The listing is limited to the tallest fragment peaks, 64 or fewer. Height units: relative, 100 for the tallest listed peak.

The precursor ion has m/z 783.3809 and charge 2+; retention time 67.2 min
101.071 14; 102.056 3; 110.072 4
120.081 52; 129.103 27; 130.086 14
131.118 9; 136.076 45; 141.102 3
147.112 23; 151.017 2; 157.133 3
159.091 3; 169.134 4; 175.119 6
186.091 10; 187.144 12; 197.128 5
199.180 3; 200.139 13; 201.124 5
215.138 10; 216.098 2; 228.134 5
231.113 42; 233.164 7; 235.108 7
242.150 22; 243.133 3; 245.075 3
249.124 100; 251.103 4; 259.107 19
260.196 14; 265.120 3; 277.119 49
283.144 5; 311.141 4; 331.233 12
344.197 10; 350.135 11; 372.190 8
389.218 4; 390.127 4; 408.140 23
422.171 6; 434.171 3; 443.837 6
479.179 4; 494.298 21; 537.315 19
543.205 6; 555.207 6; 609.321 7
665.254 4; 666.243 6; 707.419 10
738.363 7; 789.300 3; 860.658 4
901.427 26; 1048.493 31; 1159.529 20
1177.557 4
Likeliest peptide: EFIQFYEDYALK
ID confidence: 0.99
Chemical formula: C76H104N14O22
Calculated monoisotopic mass: 1564.7450 Da
Error: +1.5 ppm
Explained intensity: 71%
Cleavages seen: 9 of 11
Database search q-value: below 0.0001
Protein match: Acetyltransferase, GNAT family (FUT82_00165, A0A0B7GYB2)
Peak identities: imm(Q) = 101.071, a1 = 102.056, imm(F) = 120.081, y1-18 = 129.103, y1-17 = 130.086, imm(Y) = 136.076, y1 = 147.112, internal YA = 235.108, internal IQ = 242.150, internal ED = 245.075, a2 = 249.124, b2-18 = 259.107, y2 = 260.196, b2 = 277.119, internal FY-28 = 283.144, internal FY = 311.141, y3 = 331.233, internal DYA = 350.135, b3-18 = 372.190, internal FIQ = 389.218, internal YED-18 = 390.127, internal YED = 408.140, internal EDYA = 479.179, y4 = 494.298, internal FYED = 555.207, y5 = 609.321, y6 = 738.363, y7 = 901.427, y8 = 1048.493, y9-17 = 1159.529

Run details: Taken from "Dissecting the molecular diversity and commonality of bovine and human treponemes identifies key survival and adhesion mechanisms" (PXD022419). Sample conditions: material: cell pellet. Cleaved with trypsin. MS instrument: Q Exactive.